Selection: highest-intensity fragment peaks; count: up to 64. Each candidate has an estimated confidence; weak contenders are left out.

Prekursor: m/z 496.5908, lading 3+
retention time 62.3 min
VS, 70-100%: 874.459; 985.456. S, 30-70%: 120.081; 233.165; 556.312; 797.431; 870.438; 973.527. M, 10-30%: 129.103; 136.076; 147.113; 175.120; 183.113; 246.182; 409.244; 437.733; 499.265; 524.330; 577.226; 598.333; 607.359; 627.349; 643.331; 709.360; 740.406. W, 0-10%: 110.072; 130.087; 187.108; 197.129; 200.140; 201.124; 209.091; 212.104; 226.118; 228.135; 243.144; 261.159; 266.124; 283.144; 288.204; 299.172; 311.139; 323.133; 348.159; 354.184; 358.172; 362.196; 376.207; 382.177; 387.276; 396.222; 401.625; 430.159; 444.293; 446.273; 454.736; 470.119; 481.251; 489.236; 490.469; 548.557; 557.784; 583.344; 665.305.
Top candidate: FINKDNEAFYVK
Est. probability: 0.99
Elemental formula: C70H102N16O20; Error: +3.3 ppm; From protein: Peroxisomal catalase (Q9XZD5); Residues: 211-222; Species: Toxoplasma gondii
Explained peaks:
* 120.081 = immonium F
* 129.103 = y1-H2O+
* 130.087 = y1-NH3+
* 136.076 = immonium Y
* 147.113 = y1+
* 233.165 = a2+
* 243.144 = b2-H2O+
* 246.182 = y2+
* 261.159 = b2+
* 358.172 = b3-NH3+
* 382.177 = internal AFY
* 409.244 = y3+
* 430.159 = internal DNEA
* 556.312 = y4+
* 627.349 = y5+
* 870.438 = y7+
* 985.456 = y8+

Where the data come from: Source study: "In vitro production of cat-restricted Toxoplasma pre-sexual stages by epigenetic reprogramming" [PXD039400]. Species listed for the study: Homo sapiens and Toxoplasma gondii RH. The sample: strain: RH AP2XII-1 mAID / AP2XI-2 mAID; material: infected human foreskin fibroblast cells; genotype: AP2XII-1 and AP2XI-2 conditional double knockdown (auxin-inducible degron); treatment: indole-3-acetic acid (AP2 depletion); time: 48 h; medium: DMEM with 10% fetal bovine serum. Peptides were generated by digestion with trypsin. MS/MS acquired on Q Exactive HF.